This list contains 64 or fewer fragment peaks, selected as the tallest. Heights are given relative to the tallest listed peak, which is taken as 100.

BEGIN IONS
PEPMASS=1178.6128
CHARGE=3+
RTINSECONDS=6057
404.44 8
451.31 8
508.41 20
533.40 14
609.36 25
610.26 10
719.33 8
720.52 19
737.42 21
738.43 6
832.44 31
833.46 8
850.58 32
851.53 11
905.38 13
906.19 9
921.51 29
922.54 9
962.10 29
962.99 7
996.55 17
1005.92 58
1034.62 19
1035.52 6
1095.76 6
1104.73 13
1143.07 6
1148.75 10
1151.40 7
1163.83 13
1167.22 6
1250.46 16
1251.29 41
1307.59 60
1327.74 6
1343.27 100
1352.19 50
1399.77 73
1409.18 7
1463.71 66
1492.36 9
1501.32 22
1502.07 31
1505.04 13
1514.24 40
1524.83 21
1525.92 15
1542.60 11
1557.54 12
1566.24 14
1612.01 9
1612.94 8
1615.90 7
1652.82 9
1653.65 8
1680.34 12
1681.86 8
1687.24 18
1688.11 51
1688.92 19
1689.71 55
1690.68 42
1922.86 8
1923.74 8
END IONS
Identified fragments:
451.31 → y_1
508.41 → y_2
609.36 → y_3
737.42 → y_4
850.58 → y_5
921.51 → y_6
1034.62 → y_7
1163.83 → y_8
1524.83 → y_11
1612.01 → y_12
1352.19 → y_20(2+)
1409.18 → y_21(2+)
1501.32 → y_23(2+)
1566.24 → y_24(2+)
533.40 → b_2
832.44 → b_5
1151.40 → b_7
905.38 → b_12(2+)
1922.86 → b_13
962.10 → b_13(2+)
1005.92 → b_14(2+)
1104.73 → b_16(2+)
1250.46 → b_18(2+)
1307.59 → b_19(2+)
1463.71 → b_22(2+)
1514.24 → b_23(2+)
1542.60 → b_24(2+)
719.33 → y_4-H2O
1492.36 → y_23-H2O(2+)
996.55 → b_14-H2O(2+)
1095.76 → b_16-H2O(2+)
610.26 → y_3 13C
738.43 → y_4 13C
851.53 → y_5 13C
922.54 → y_6 13C
1035.52 → y_7 13C
1525.92 → y_11 13C
1612.94 → y_12 13C
1923.74 → b_13 13C
ID: [+304.2071]-VEPSDRYPQC[+57.0215]LC[+57.0215]LSPTYELALQTGK[+304.2071] 99%
Mods: a TMTpro tag on the N-terminus, carbamidomethylation on C10, carbamidomethylation on C12 and a TMTpro tag on K25
Molecular formula: C143[13C]14H251N35[15N]4O48S2
Theoretical neutral mass: 3532.8191 Da
Precursor mass error: -0.7 ppm
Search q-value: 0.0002
From protein: ATP-dependent RNA helicase DDX19A (DDX19A, Q9NUU7)
Position in protein: 155-179
Observed mass: 3532.817 Da
Order not fixed by the main ion series: P3-S4, R6-Y7, P8-C12, P15-T16

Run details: Taxon: Homo sapiens. The study maps ERK-dependent protein and phosphosite changes in KRAS mutant pancreatic cancer cell lines treated with the selective ERK1/2 inhibitor SCH772984 or DMSO for 1 and 24 h. Each cell line forms one TMTpro 16-plex set (quadruplicates per condition and time), fractionated by high-pH reversed phase and analysed for global proteome and Fe-NTA/TiO2-enriched phosphoproteome. The sample: material: cultured cells; health: pancreatic ductal adenocarcinoma (KRAS mutant); extract: total peptides (global proteome); multiplexed conditions: SCH772984 1 uM vs vehicle (DMSO), 1 h and 24 h; fraction: 8. The protease here was trypsin. Spectra from Orbitrap Fusion Lumos, fragmentation method CID. Fragment tolerance: 0.5 m/z.